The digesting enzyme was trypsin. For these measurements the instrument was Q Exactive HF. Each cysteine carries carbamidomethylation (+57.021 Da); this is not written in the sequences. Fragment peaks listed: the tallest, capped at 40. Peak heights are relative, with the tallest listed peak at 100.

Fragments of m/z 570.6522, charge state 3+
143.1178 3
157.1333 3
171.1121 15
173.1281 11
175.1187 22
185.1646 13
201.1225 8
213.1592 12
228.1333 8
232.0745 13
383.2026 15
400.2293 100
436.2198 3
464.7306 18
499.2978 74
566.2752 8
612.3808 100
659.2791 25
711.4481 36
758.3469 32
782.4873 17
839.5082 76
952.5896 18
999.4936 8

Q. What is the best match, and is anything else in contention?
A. ACAGADLVIGAVLVPGAR
P(correct): 99%

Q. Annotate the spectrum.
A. internal IG-CO = 143.1178, internal IG = 171.1121, y1 = 175.1187, internal LV-CO = 185.1646, internal LV = 213.1592, internal GAV = 228.1333, b2 = 232.0745, y4-NH3 = 383.2026, y4 = 400.2293, y5 = 499.2978, y6 = 612.3808, b7 = 659.2791, y7 = 711.4481, b8 = 758.3469, y8 = 782.4873, y9 = 839.5082, y10 = 952.5896, b11 = 999.4936